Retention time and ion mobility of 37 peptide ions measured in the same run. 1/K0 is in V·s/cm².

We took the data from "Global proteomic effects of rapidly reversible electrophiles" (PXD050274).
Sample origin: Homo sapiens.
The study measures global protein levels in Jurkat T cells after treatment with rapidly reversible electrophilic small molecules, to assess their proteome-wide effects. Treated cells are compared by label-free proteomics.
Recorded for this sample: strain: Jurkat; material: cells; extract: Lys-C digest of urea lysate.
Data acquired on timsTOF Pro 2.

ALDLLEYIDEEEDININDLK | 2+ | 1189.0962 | 51.4 min | 1.260
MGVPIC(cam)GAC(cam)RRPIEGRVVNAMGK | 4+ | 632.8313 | 26.3 min | 0.914
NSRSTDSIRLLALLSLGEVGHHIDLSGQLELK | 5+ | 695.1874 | 45.8 min | 0.961
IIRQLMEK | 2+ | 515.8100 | 21.4 min | 0.873
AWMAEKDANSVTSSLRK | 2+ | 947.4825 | 26.1 min | 1.212
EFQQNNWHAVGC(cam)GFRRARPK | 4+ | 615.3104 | 22.1 min | 0.829
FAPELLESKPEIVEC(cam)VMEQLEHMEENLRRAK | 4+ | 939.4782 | 51.6 min | 1.086
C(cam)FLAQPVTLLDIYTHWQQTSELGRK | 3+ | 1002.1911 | 48.6 min | 1.175
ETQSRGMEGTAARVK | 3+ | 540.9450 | 14.5 min | 0.824
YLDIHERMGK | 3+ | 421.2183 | 21.3 min | 0.710
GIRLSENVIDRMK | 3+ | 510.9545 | 27.5 min | 0.797
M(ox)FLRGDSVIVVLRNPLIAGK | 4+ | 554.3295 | 40.1 min | 0.883
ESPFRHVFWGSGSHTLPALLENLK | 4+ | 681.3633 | 41.3 min | 0.945
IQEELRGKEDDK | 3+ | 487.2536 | 14.3 min | 0.742
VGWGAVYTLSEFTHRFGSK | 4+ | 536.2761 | 41.6 min | 0.811
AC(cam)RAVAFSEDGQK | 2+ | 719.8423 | 18.8 min | 0.972
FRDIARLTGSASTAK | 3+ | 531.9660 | 22.3 min | 0.867
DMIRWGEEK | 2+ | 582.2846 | 26.8 min | 0.914
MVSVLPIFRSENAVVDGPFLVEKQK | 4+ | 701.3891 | 43.4 min | 1.007
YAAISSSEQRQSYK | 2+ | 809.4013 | 18.1 min | 1.029
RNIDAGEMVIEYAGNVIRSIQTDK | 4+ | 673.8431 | 49.5 min | 0.922
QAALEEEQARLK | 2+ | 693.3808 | 21.2 min | 1.007
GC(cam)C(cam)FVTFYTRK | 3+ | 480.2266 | 29.2 min | 0.769
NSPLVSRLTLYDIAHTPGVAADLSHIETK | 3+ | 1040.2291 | 40.2 min | 1.114
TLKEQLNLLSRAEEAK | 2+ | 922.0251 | 30.1 min | 1.207
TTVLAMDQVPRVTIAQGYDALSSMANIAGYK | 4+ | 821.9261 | 49.7 min | 1.077
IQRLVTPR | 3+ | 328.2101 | 18.9 min | 0.711
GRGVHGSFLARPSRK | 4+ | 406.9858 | 14.5 min | 0.775
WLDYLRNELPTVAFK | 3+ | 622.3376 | 43.8 min | 0.846
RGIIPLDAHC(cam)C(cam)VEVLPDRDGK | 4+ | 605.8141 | 30.2 min | 0.897
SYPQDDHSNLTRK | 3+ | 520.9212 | 15.0 min | 0.767
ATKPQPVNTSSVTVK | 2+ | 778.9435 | 19.1 min | 1.036
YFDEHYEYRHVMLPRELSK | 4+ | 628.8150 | 28.2 min | 0.890
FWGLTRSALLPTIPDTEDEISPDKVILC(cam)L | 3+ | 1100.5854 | 52.3 min | 1.093
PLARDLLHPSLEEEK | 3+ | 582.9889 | 28.2 min | 0.915
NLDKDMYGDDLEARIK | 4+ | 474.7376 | 28.1 min | 0.811
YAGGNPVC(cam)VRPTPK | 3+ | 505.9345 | 20.5 min | 0.864